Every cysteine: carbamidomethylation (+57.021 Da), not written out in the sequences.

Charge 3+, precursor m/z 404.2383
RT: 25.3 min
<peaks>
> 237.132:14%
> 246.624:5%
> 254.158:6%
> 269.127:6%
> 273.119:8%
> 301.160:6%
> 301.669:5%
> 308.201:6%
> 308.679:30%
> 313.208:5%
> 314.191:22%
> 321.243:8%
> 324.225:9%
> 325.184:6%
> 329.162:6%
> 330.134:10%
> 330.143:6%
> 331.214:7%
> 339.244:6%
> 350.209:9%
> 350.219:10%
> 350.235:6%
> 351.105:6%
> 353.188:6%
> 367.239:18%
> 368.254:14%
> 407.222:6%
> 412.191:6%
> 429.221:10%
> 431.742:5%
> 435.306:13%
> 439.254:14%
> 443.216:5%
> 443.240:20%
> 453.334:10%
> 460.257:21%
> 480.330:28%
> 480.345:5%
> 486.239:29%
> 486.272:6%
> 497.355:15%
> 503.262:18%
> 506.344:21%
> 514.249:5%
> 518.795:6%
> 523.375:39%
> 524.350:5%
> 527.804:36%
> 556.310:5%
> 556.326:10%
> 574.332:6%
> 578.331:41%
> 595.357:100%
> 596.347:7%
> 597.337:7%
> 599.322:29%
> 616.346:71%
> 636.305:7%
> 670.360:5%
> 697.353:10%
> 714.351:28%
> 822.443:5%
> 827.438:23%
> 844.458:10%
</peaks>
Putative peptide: RPILDLGDRR
Conf.: 0.99
Precursor mass error: -0.9 ppm
Share of listed intensity explained: 62%
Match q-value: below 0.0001
Protein match: Spx/MgsR-related protein (CCNA_01714, A0A0H3CA40)
Protein's organism: Caulobacter vibrioides
Neutral mass: 1209.693 Da
Annotated peaks: {"b2-NH3": 237.132, "b2": 254.158, "y5^2": 308.679, "y2-H2O": 313.208, "y2-NH3": 314.191, "PIL internal": 324.225, "y2": 331.214, "a3": 339.244, "b3-NH3": 350.219, "b3": 367.239, "y3-NH3": 429.221, "b8-H2O^2": 431.742, "PILD internal": 439.254, "b4": 480.330, "y4-NH3": 486.239, "y4": 503.262, "b9^2": 518.795, "y9^2": 527.804, "b5-NH3": 578.331, "b5": 595.357, "y5-NH3": 599.322, "y5": 616.346, "y6-NH3": 714.351, "y7-NH3": 827.438, "y7": 844.458}

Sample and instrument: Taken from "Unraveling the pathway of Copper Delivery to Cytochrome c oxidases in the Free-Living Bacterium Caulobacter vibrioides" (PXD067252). Biological source: Caulobacter vibrioides NA1000. Sample details: strain: NA1000; material: whole cells. enzyme=trypsin. Data were collected on timsTOF Pro.